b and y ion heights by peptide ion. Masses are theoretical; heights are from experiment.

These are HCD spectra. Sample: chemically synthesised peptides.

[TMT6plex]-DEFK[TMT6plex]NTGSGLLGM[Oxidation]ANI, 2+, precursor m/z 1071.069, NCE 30
246.145;100 = y2
317.182;70 = y3
345.197;290 = b1
464.217;40 = y4
474.240;150 = b2
521.239;80 = y5
621.308;60 = b3
634.323;80 = y6
669.359;70 = b8(2+)
697.869;230 = b9(2+)
747.407;10 = y7
754.411;730 = b10(2+)
804.428;30 = y8
810.953;1000 = b11(2+)
839.464;700 = b12(2+)
891.460;10 = y9
912.982;590 = b13(2+)
948.500;400 = b14(2+)
978.566;80 = b4
1005.522;460 = b15(2+)
1049.530;30 = y11
1092.609;80 = b5
1193.657;50 = b6
1250.678;40 = b7
1337.710;50 = b8
1394.732;50 = b9
1507.816;110 = b10
1620.900;90 = b11
1677.921;30 = b12

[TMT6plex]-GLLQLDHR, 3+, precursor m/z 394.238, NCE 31
156.593;50 = y2(2+)
175.119;240 = y1
214.106;30 = y3(2+)
270.648;30 = y4(2+)
287.192;200 = b1
312.178;980 = y2
400.276;1000 = b2
427.205;150 = y3
513.360;500 = b3
540.289;190 = y4
641.418;160 = b4
668.347;80 = y5
869.529;20 = b6

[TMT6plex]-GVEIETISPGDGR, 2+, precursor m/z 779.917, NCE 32
175.119;60 = y1
232.140;1000 = y2
287.192;90 = b1
347.167;10 = y3
386.260;120 = b2
501.242;120 = y5
515.303;240 = b3
588.274;80 = y6
628.387;110 = b4
701.358;30 = y7
757.429;180 = b5
802.405;110 = y8
858.477;150 = b6
931.448;60 = y9
971.561;110 = b7
1044.532;70 = y10
1058.593;130 = b8
1173.575;50 = y11
1272.643;20 = y12
1327.694;140 = b11
1384.716;20 = b12

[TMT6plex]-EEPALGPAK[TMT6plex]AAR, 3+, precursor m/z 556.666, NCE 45
175.119;570 = y1
246.156;70 = y2
317.193;80 = y3
359.213;610 = b1
421.774;80 = y6(2+)
450.285;90 = y7(2+)
488.255;1000 = b2
506.827;90 = y8(2+)
542.345;60 = y9(2+)
585.308;250 = b3
590.872;330 = y10(2+)
656.345;680 = b4
674.451;30 = y4
676.403;40 = b9(2+)
711.922;20 = b10(2+)
747.440;50 = b11(2+)
769.429;140 = b5
826.451;180 = b6
842.541;140 = y6
899.562;350 = y7
994.541;40 = b8
1012.646;120 = y8
1083.684;100 = y9
1180.736;160 = y10
1309.779;20 = y11

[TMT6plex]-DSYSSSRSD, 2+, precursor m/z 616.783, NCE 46
221.077;270 = y2
345.197;740 = b1
401.172;200 = y7(2+)
432.229;780 = b2
551.242;200 = y5
595.292;820 = b3
682.325;800 = b4
769.357;360 = b5
801.337;170 = y7
888.369;1000 = y8

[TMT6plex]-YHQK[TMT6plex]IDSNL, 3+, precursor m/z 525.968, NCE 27
132.102;116 = y1
246.145;233 = y2
265.650;93 = b2(2+)
329.679;233 = b3(2+)
333.177;186 = y3
393.234;70 = b1
448.204;70 = y4
508.308;838 = b4(2+)
523.806;47 = y7(2+)
530.292;326 = b2
561.288;70 = y5
564.850;721 = b5(2+)
592.335;23 = y8(2+)
622.364;1000 = b6(2+)
665.880;465 = b7(2+)
722.901;744 = b8(2+)
918.546;70 = y6

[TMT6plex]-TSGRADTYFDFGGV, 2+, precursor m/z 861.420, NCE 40
118.086;110 = y1
175.108;110 = y2
232.129;60 = y3
331.218;80 = b1
379.198;40 = y4
418.250;30 = b2
459.746;70 = b7(2+)
475.271;50 = b3
541.277;80 = b8(2+)
614.812;110 = b9(2+)
631.372;30 = b4
672.325;1000 = b10(2+)
745.859;50 = b11(2+)
774.370;90 = b12(2+)
817.437;130 = b6
918.484;40 = b7
1081.548;50 = b8
1343.643;130 = b10
1391.623;20 = y13

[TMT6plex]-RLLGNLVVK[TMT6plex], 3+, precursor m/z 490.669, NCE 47
193.639;260 = b1(2+)
250.181;40 = b2(2+)
335.234;80 = b4(2+)
344.252;180 = y4(2+)
376.276;960 = y1
386.271;160 = b1
392.256;640 = b5(2+)
448.798;180 = b6(2+)
475.344;1000 = y2
498.332;50 = b7(2+)
574.413;260 = y3
612.439;50 = b3
669.461;120 = b4
687.497;50 = y4
783.504;600 = b5
858.561;40 = y6
896.588;150 = b6
995.656;30 = b7

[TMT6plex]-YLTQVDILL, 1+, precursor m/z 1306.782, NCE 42
245.186;10 = y2
393.234;1000 = b1
506.318;470 = b2
607.365;320 = b3
735.424;180 = b4
834.492;50 = b5
949.519;200 = b6

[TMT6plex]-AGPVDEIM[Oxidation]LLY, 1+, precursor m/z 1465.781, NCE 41
301.207;310 = b1
358.229;320 = b2
455.282;70 = b3
554.350;130 = b4
668.369;30 = y5
669.377;1000 = b5
797.411;20 = y6
798.419;540 = b6
911.504;160 = b7

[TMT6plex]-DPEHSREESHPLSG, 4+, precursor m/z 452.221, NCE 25
163.071;300 = y2
276.155;20 = y3
345.197;690 = b1
354.679;40 = b4(2+)
373.208;200 = y4
403.861;10 = b8(3+)
412.530;60 = y11(3+)
432.872;10 = b9(3+)
442.250;90 = b2
478.558;1000 = b10(3+)
487.895;360 = y13(3+)
510.909;80 = b11(3+)
548.604;170 = b12(3+)
549.762;80 = y10(2+)
571.292;120 = b3
577.615;50 = b13(3+)
605.289;60 = b8(2+)
618.292;140 = y11(2+)
648.805;350 = b9(2+)
682.813;20 = y12(2+)
717.334;470 = b10(2+)

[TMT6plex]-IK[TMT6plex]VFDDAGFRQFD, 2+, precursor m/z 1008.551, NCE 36
134.045;20 = y1
281.113;20 = y2
343.254;150 = b1
565.273;40 = y4
588.855;150 = b6(2+)
624.374;20 = b7(2+)
652.884;110 = b8(2+)
700.512;230 = b2
726.419;60 = b9(2+)
769.363;50 = y6
799.581;100 = b3
804.469;260 = b10(2+)
837.428;50 = y12(2+)
840.400;1000 = y7
868.498;100 = b11(2+)
942.033;100 = b12(2+)
946.649;30 = b4
955.427;440 = y8
1061.676;350 = b5
1070.454;30 = y9
1176.703;440 = b6
1217.522;40 = y10
1247.740;30 = b7
1304.761;20 = b8
1316.591;80 = y11
1451.830;20 = b9
1673.849;40 = y12

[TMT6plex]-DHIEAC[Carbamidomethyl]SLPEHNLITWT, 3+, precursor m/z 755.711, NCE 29
120.066;50 = y1
306.145;280 = y2
345.197;140 = b1
362.695;280 = b4(2+)
398.214;210 = b5(2+)
407.193;80 = y3
482.256;180 = b2
521.745;130 = b7(2+)
578.287;60 = b8(2+)
595.340;90 = b3
724.383;160 = b4
759.864;290 = b11(2+)
816.885;990 = b12(2+)
873.428;1000 = b13(2+)
929.970;590 = b14(2+)
955.451;70 = b6
980.493;150 = b15(2+)
1042.483;70 = b7
1110.558;90 = y9
1155.567;260 = b8